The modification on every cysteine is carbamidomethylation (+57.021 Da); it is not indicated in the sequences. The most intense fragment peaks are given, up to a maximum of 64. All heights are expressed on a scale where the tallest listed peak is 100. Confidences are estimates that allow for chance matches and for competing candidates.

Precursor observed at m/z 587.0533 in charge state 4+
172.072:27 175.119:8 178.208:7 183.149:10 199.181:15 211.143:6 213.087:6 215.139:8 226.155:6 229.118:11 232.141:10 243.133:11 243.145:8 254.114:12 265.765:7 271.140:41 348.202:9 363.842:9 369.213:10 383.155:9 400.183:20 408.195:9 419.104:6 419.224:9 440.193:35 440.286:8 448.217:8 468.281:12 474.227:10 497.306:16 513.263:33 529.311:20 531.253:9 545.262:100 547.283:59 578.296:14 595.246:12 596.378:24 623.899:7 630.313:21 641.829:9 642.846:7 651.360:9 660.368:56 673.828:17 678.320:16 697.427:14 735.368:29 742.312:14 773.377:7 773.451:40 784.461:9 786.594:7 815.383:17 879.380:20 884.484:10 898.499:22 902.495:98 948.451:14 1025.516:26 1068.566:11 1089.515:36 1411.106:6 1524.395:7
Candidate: KPGTLVTSNTSGIPIHFM(+15.99)SEGR (99%)
Molecular formula: C101H165N29O33S; Theoretical neutral mass: 2344.1845 Da; Mass error: -0.2 ppm; Explained intensity: 47%; From protein: 3-hydroxyacyl-CoA dehydrogenase, NAD-binding (Fjoh_4753, A5FAL7); Precursor neutral mass: 2344.184 Da; Order taken from the database: K1-P2, G3-L5, G12-I13, P14-I15, S19-E20
Ions assigned: y(1) = 175.119, y(2) = 232.141, y(4) = 448.217, y(5) = 595.246, y(6) = 742.312, y(7) = 879.380, y(7)^2 = 440.193, y(9) = 1089.515, y(9)^2 = 545.262, y(9)^3 = 363.842, y(11)^2 = 630.313, y(12)^2 = 673.828, b(2) = 226.155, b(5) = 497.306, b(6) = 596.378, b(7) = 697.427, b(8) = 784.461, b(9) = 898.499, y(5)-64 = 531.253, y(6)-64 = 678.320, y(7)-64 = 815.383, y(7)-64^2 = 408.195, y(9)-64 = 1025.516, y(9)-64^2 = 513.263, y(12)-64^2 = 641.829, b(11)-18 = 1068.566, internal PIH = 348.202, internal PGTL = 369.213, internal PGTLV = 468.281

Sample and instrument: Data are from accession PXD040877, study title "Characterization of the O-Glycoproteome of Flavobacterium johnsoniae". The sample originates from Flavobacterium johnsoniae UW101. Sample details: strain: UW101; extract: SDS-PAGE gel bands, trypsin digest. Protease for the digest: trypsin. For these measurements the instrument was Orbitrap Fusion Lumos.